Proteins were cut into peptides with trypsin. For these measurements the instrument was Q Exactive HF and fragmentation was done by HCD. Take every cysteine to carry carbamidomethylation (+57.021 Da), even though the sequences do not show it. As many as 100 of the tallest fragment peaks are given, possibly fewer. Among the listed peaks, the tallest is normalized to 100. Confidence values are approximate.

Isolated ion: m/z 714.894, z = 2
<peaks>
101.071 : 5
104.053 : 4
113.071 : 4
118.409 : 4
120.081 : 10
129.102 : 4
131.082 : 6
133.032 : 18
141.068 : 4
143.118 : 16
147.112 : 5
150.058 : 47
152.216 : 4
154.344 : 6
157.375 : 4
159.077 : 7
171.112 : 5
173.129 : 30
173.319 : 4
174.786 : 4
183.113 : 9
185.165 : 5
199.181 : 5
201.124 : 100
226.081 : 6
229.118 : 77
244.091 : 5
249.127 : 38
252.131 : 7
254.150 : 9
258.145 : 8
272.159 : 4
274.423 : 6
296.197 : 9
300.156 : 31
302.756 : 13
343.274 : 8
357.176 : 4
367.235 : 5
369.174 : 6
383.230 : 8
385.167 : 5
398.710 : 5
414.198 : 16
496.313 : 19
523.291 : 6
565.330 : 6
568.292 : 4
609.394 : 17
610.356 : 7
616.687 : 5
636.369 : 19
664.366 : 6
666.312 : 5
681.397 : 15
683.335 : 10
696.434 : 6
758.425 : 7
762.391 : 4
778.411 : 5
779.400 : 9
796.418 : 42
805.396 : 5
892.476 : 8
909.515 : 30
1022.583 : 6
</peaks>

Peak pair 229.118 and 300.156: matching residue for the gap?
Observed difference: 71.038. Matching residue: alanine (A). Residue mass: 71.037.

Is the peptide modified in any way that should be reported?
No, none.

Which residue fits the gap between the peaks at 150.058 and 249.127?
Subtraction gives 99.069, which matches the residue mass of valine (V) (99.068).

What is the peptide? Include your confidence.
DLANPTALLLSAVM
Certainty: high, 99%

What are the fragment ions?
  104.053 immonium M
  131.082 internal-SA-CO
  141.068 internal-SA-H2O
  143.118 internal-AV-CO
  150.058 y1+
  159.077 internal-SA
  171.112 internal-AV
  201.124 a2+
  229.118 b2+
  249.127 y2+
  258.145 internal-SAV
  272.159 a3+
  300.156 b3+
  383.230 internal-PTAL
  414.198 b4+
  496.313 internal-PTALL
  609.394 internal-PTALLL
  666.312 b7-NH3+
  683.335 b7+
  778.411 b8-H2O+
  779.400 b8-NH3+
  796.418 b8+
  892.476 b9-NH3+
  1022.583 b10+

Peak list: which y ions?
y1 and y2.

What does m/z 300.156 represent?
Assignment for m/z 300.156: b3+, i.e. the first 3 residues (DLA), charge 1+.

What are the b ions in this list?
b2, b3, b4, b7, b8 and b10.